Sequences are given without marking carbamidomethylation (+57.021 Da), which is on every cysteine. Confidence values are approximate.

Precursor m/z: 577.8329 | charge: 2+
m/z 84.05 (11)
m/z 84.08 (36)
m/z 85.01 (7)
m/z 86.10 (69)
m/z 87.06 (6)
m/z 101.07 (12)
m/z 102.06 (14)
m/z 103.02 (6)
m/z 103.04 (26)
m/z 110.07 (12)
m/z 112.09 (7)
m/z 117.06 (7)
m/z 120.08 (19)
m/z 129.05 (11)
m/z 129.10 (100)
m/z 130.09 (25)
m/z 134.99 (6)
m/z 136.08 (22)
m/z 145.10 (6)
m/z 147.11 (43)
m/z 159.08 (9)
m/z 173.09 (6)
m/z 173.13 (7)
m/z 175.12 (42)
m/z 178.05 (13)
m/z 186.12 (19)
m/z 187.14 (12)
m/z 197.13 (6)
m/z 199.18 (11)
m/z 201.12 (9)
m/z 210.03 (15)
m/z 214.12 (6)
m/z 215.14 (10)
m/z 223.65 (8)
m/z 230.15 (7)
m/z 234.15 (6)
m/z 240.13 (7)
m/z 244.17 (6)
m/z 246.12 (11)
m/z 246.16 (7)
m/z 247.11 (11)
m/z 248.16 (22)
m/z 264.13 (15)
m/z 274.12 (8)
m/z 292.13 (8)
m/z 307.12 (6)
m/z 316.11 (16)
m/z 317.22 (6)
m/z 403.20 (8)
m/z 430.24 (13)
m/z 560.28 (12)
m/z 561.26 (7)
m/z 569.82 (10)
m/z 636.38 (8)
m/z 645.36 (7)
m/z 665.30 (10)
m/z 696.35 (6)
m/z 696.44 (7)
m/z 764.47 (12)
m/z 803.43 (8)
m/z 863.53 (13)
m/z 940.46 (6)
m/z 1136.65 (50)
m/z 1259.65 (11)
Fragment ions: y1+ = 147.11, y2+ = 248.16, y5+ = 636.38, y6+ = 764.47, y7+ = 863.53, b2+ = 292.13, y1-H2O+ = 129.10, y1-NH3+ = 130.09, y2-H2O+ = 230.15, b2-H2O+ = 274.12, a1+ = 101.07, a2+ = 264.13, imm. Q-NH3 = 84.05, imm. K-NH3 = 84.08, imm. L/I = 86.10, imm. F = 120.08, imm. Y = 136.08
Assignment: QYVKQFLTK (confident, 99%)
Modifications: none
Precursor error: +1.5 ppm
Explained intensity: 46%
From protein: Large ribosomal subunit protein eL20A (RPL20A, P0CX23)
Organism: Saccharomyces cerevisiae

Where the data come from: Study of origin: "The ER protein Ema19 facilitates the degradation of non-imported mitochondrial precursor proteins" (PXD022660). The study's record names Chlamydomonas reinhardtii and Saccharomyces cerevisiae. Yeast grown in full glucose medium, glass-bead lysis, GFP-Trap pull-down, on-bead trypsin digest, C18 stage tips; 30 cm C18 column, 90 min gradient, Q Exactive HF, data-dependent top15 HCD. Experimental condition: material: cell lysate; medium: full medium with 2% glucose; extract: GFP-Trap co-immunoprecipitation, on-bead tryptic digest. Digest: trypsin. Instrument: Q Exactive HF. Fragments with a clear isotope pattern were recalculated as singly charged ions.